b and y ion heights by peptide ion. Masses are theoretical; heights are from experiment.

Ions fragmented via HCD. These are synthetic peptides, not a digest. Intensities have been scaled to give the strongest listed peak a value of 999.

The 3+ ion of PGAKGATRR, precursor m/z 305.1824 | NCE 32
<pre>
155.081[228] b2
175.119[999] y1
280.667[163] y5++
344.714[402] y6++
380.233[185] y7++
408.744[901] y8++
432.268[54] y3
482.272[54] b6
503.305[76] y4
560.326[369] y5
</pre>

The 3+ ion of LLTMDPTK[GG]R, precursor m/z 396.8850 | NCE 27
<pre>
175.119[100] y1
227.175[250] b2
308.182[559] y4++
328.223[70] b3
365.696[80] y5++
417.257[170] y2
431.216[60] y6++
481.740[90] y7++
518.305[200] y3
574.291[40] b5
615.357[999] y4
730.384[639] y5
861.425[110] y6
962.472[30] y7
</pre>

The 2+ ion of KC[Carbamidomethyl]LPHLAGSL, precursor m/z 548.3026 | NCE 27
<pre>
110.071[20] imm(H)
132.102[170] y1
219.134[290] y2
276.155[160] y3
289.133[180] b2
318.668[450] b5++
347.193[220] y4
375.210[500] b6++
402.217[619] b3
410.729[729] b7++
439.239[559] b8++
460.277[200] y5
482.755[859] b9++
484.255[40] y9++
499.270[60] b4
597.336[200] y6
636.329[529] b5
694.388[999] y7
749.413[430] b6
807.472[280] y8
820.450[210] b7
877.471[90] b8
964.503[80] b9
967.503[579] y9
</pre>

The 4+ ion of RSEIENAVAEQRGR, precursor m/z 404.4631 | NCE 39
<pre>
175.119[350] y1
232.140[90] y2
244.140[110] b2
258.654[280] y4++
323.175[50] y5++
358.694[549] y6++
373.183[999] b3
400.698[10] b7++
408.228[330] y7++
443.746[190] y8++
486.267[360] b4
500.768[200] y9++
516.300[30] y4
565.289[30] y10++
615.310[180] b5
645.343[30] y5
716.380[40] y6
729.353[90] b6
800.390[10] b7
</pre>

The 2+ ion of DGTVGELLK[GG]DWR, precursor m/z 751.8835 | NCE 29
<pre>
175.119[100] y1
274.103[270] b3
361.198[440] y2
373.172[80] b4
430.193[20] b5
476.225[180] y3
559.236[60] b6
565.801[60] y8++
615.336[100] y9++
665.859[20] y10++
672.320[90] b7
694.370[40] y11++
718.363[310] y4
785.404[40] b8
831.447[310] y5
944.531[300] y6
1027.542[40] b9
1073.574[200] y7
1130.595[999] y8
1142.569[60] b10
1229.664[110] y9
</pre>